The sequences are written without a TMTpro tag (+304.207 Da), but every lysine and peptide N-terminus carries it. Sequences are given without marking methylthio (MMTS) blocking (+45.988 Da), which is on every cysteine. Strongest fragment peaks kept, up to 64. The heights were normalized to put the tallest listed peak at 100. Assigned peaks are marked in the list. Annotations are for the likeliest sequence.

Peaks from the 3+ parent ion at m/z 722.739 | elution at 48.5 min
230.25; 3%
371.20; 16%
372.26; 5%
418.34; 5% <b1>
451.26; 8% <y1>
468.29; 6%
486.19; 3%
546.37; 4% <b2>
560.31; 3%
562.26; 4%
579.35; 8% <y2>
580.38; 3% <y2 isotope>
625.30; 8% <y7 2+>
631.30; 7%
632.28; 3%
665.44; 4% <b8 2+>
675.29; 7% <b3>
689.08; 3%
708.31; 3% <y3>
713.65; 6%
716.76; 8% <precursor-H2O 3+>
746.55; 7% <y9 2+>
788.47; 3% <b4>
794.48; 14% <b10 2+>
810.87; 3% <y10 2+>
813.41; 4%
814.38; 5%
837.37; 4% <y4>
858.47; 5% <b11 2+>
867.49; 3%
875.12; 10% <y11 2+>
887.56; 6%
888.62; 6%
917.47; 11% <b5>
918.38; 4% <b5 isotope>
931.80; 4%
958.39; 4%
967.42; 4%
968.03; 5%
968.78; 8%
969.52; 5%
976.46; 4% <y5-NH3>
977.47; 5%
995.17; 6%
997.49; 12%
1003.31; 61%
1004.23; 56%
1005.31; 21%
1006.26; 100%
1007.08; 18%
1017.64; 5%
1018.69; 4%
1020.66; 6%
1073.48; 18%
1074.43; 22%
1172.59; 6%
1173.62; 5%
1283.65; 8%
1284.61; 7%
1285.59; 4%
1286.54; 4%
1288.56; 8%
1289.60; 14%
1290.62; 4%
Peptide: LQELEQQREEQK
Posterior probability: 90%
Calculated monoisotopic mass: 2165.1937 Da
Bond coverage: 9 of 11
Protein match: A-kinase anchor protein 17A (AKAP17A, Q02040)
Protein positions: 278-289
Observed mass: 2165.195 Da
Order taken from the database: Q6-R8

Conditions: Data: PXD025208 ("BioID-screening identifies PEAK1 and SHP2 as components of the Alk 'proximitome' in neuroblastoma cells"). Organism: Homo sapiens. The sample: strain: neuroblastoma cell line expressing inducible ALK-BirA*; material: cells; extract: streptavidin pull-down of biotinylated proteins. The protease here was trypsin. Fragmentation: CID; instrument: Orbitrap Fusion Lumos. Expect fragment mass errors of up to 0.5 m/z.